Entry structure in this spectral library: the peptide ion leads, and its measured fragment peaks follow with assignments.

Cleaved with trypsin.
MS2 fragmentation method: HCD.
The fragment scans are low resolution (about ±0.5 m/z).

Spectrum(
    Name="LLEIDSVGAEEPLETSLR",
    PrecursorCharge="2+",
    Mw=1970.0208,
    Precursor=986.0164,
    peaks={175.1: (11, "y1"), 197.2: 8, 199.2: (40, "a2"), 200.2: 7, 215.1: 10, 227.2: (39, "b2"), 228.2: 9, 243.1: 13, 298.2: 7, 340.1: 9, 356.2: (33, "b3"), 357.2: (10, "b3 isotope"), 358.2: 8, 427.2: 9, 476.3: (16, "y4"), 605.3: (7, "y5"), 798.6: (7, "y7-NH3"), 815.6: (50, "y7"), 816.6: 34, 817.5: 10, 944.6: (19, "y8"), 945.6: 15, 1073.7: (15, "y9"), 1074.7: 15, 1075.7: 7, 1144.7: (12, "y10"), 1145.7: 13, 1201.7: (83, "y11"), 1202.7: 100, 1203.7: 43, 1204.8: 8, 1300.8: (7, "y12"), 1301.9: 13, 1387.9: (12, "y13"), 1388.9: 20, 1389.9: 10, 1502.9: (14, "y14"), 1503.9: 30, 1504.9: 15, 1617.0: 8}
)
Est. probability: 99%

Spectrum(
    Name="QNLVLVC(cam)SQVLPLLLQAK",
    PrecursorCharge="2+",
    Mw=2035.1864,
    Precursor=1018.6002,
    peaks={183.2: 13, 213.2: 18, 225.1: (19, "b2-H2O"), 226.1: 17, 228.2: 21, 243.2: (65, "b2"), 324.3: 30, 327.2: 23, 328.1: 17, 329.2: 12, 338.3: (28, "b3-H2O"), 339.2: (58, "b3-NH3"), 356.2: (84, "b3"), 357.2: (24, "b3 isotope"), 376.1: 18, 409.4: 24, 410.2: 36, 437.3: (40, "b4-H2O"), 438.2: (52, "b4-NH3"), 455.3: (38, "b4"), 459.3: (30, "y4"), 475.2: 20, 539.2: 13, 550.4: (16, "b5-H2O"), 551.4: (19, "b5-NH3"), 565.4: 21, 568.4: (12, "b5"), 572.4: (23, "y5"), 573.4: 13, 588.2: 22, 782.6: (100, "y7"), 783.5: (46, "y7 isotope"), 895.7: (22, "y8"), 896.7: (16, "y8 isotope"), 1209.9: (17, "y11"), 1369.9: (21, "y12"), 1370.9: (17, "y12 isotope"), 1470.1: 13, 1582.2: (14, "y14"), 1583.1: (15, "y14 isotope")}
)
Est. probability: 99%

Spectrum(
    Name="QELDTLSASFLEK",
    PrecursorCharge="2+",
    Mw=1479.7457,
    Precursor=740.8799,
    peaks={129.1: (51, "y1-H2O"), 130.1: 48, 133.1: 43, 147.1: (45, "y1"), 178.0: 52, 186.1: 21, 195.1: 45, 204.1: 33, 210.1: 32, 212.1: 37, 213.1: 36, 217.0: 35, 229.2: 27, 230.1: (56, "a2"), 240.1: (57, "b2-H2O"), 241.1: 34, 258.2: (100, "b2"), 276.2: (46, "y2"), 303.2: 21, 312.1: 47, 354.2: (34, "b3-NH3"), 371.1: (20, "b3"), 375.2: 30, 389.2: (44, "y3"), 536.3: (35, "y4"), 546.2: 20, 552.3: 31, 570.3: (40, "b5-NH3"), 623.4: (44, "y5"), 694.5: (30, "y6"), 695.5: 21, 781.5: (90, "y7"), 782.5: (40, "y7 isotope"), 840.5: (21, "b8-H2O"), 894.6: (28, "y8"), 995.6: (41, "y9"), 996.5: (26, "y9 isotope"), 1110.7: (36, "y10"), 1111.7: (28, "y10 isotope"), 1223.8: (25, "y11")}
)
Est. probability: 99%